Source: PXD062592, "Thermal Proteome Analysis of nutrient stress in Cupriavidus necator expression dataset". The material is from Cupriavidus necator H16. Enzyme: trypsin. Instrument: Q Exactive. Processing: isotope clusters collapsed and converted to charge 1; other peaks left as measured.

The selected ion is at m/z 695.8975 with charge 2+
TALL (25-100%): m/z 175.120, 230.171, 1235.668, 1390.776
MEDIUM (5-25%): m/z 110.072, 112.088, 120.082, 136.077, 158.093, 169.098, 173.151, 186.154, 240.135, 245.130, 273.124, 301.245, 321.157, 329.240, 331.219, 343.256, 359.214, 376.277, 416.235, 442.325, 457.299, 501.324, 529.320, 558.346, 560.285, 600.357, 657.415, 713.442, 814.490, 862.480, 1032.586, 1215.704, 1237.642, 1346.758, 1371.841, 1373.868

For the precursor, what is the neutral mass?
First m/z − 1.00728, then × 2: 1389.780 Da.

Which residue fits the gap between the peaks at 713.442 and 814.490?
Taking the difference yields 101.048, in agreement with threonine (T), residue mass 101.048.

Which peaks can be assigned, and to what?
175.120: y1 | 862.480: y8 | 1032.586: y10 | 359.214: b1 | 416.235: b2 | 529.320: b3 | 600.357: b4 | 713.442: b5 | 814.490: b6 | 158.093: y1-NH3 | 321.157: y2-NH3 | 560.285: y5-NH3 | 331.219: a1 | 501.324: a3 | 240.135: internal PAA | 112.088: imm. R-NH3 | 136.077: imm. Y | 230.171: cleaved tag

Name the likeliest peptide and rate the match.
{"(tmt)-EGIAITPAAYR": 0.99}

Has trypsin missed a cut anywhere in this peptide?
The peptide contains none.

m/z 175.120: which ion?
mz=175.120; ion=y1; description=the last residue (R), charge 1+

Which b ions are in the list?
b1, b2, b3, b4, b5 and b6.

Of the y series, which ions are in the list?
y1, y8 and y10.